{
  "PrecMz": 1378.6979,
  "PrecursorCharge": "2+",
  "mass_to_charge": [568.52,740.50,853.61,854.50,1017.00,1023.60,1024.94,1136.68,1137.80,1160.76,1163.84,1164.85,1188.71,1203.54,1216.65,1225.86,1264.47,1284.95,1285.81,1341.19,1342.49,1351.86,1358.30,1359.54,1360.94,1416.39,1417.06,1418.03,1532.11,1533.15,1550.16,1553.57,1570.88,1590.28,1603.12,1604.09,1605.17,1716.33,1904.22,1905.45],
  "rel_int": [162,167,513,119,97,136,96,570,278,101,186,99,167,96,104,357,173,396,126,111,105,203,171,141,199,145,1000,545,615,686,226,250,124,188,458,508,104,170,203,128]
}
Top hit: [Gln->pyro-Glu]-QLDDLGDISTLADPGVVAQLIEFTDK
Assignment confidence: very likely
Other possibilities: none
Modified residues: cyclisation to pyroglutamate on the N-terminus
Molecular formula: C122H194N28O44
Monoisotopic mass: 2755.3804 Da
Share of listed intensity explained: 64%
Bond coverage: 8 of 25
Precursor neutral mass: 2755.381 Da
Residues whose order the peaks leave open: Q1-L5, G6-D7, S9-T10, P14-V16, V17-K26
Peak annotations: 1163.84: y10; 1417.06: y13; 1532.11: y14; 1603.12: y15; 1716.33: y16; 1904.22: y18; 568.52: b5; 740.50: b7; 853.61: b8; 1225.86: b12; 1023.60: b10-H2O; 1136.68: b11-H2O; 854.50: b8 M+1; 1164.85: y10 M+1; 1418.03: y13 M+1; 1533.15: y14 M+1; 1604.09: y15 M+1

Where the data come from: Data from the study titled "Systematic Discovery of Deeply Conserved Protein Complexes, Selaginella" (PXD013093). Sampled organism(s): Selaginella moellendorffii. Proteins were digested with trypsin. Acquired on Orbitrap Fusion Lumos. MS2 resolution: low (0.5 m/z tolerance).